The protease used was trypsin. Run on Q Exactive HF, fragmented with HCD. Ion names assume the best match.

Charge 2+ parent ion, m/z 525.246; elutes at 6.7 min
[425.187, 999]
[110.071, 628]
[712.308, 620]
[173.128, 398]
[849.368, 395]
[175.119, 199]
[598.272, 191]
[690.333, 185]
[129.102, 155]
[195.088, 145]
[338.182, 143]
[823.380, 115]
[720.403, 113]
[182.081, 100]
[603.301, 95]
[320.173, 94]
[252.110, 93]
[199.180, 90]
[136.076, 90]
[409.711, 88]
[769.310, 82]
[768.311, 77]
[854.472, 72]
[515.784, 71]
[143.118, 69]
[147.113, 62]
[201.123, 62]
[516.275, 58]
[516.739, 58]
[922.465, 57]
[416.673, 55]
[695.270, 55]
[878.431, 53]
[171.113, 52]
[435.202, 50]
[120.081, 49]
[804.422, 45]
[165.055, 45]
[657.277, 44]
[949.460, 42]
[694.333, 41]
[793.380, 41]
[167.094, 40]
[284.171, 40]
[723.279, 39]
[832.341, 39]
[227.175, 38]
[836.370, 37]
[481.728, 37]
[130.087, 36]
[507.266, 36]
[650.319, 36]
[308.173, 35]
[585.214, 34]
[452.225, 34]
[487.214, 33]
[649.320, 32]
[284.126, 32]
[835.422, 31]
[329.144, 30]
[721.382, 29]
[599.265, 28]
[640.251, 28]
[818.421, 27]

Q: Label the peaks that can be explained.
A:
- 175.119: y1+ +R
- 435.202: y3+ +ME
- 712.308: y5+ +NY
- 849.368: y6+ +H
- 425.187: y6++
- 481.728: y7++ +I
- 201.123: b2+ +SI
- 338.182: b3+ +H
- 452.225: b4+ +N
- 832.341: y6-NH3+
- 416.673: y6-NH3++
- 320.173: b3-H2O+
- 173.128: a2+
- 252.110: internal HN
- 110.071: Imm-H
- 136.076: Imm-Y

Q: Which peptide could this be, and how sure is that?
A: SIHNYMER
Confidence: high

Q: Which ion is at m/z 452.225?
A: Peak at m/z 452.225, assigned b4+: the first 4 residues (SIHN), charge 1+.

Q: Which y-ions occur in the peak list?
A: y1, y3, y5, y6 and y7.

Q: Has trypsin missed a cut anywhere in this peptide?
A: No missed sites.